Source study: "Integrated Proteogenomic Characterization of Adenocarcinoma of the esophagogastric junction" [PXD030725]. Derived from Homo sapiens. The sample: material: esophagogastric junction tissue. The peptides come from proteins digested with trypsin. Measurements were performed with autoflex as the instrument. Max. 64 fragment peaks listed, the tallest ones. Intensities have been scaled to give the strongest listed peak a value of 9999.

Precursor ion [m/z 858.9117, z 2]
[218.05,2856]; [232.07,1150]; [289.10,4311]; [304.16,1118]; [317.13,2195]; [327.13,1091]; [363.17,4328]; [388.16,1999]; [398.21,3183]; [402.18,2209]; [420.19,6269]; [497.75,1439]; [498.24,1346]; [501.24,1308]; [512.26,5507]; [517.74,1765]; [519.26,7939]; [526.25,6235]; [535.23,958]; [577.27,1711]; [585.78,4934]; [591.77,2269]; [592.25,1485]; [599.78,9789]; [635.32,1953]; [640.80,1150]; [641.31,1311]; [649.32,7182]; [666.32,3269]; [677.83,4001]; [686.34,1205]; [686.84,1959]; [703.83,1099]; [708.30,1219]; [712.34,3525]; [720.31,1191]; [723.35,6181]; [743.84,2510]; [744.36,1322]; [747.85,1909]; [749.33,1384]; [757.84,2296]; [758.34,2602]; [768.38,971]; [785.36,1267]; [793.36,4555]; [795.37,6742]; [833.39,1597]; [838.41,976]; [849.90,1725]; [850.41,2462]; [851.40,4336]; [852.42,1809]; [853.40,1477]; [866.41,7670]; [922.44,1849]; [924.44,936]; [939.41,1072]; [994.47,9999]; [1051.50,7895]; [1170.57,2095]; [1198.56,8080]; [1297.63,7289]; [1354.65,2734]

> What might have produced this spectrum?
FLHNPDAAQGFVGC[Carbamidomethyl]AL (99%)

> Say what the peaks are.
y3 363.17; y4 420.19; y5 519.26; y6 666.32; y7 723.35; y8 851.40; y9 922.44; b4 512.26; b7 795.37; b8 866.41; b9 994.47; b10 1051.50; b10++ 526.25; b11 1198.56; b11++ 599.78; b12 1297.63; b12++ 649.32; b13 1354.65; b13++ 677.83; b14++ 757.84; b15++ 793.36; y4-H2O 402.18; b10-NH3++ 517.74; b12-NH3++ 640.80; b14-NH3++ 749.33; a8 838.41; a11 1170.57; precursor-H2O++ 849.90; int(C[Carbamidomethyl]A) 232.07; int(GC[Carbamidomethyl]A) 289.10; int(VGC[Carbamidomethyl]) 317.13; int(NPD) 327.13; int(VGC[Carbamidomethyl]A) 388.16; b12-NH3++ iso1 641.31; b14++ iso1 758.34; precursor-H2O++ iso1 850.41

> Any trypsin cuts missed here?
Zero.

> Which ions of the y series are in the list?
y3, y4, y5, y6, y7, y8 and y9.

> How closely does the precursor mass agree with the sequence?
We calculate m/z 858.9118, so the error is -0.1 ppm.

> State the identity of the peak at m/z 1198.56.
What appears at m/z 1198.56 is b11, namely the first 11 residues (FLHNPDAAQGF), charge 1+.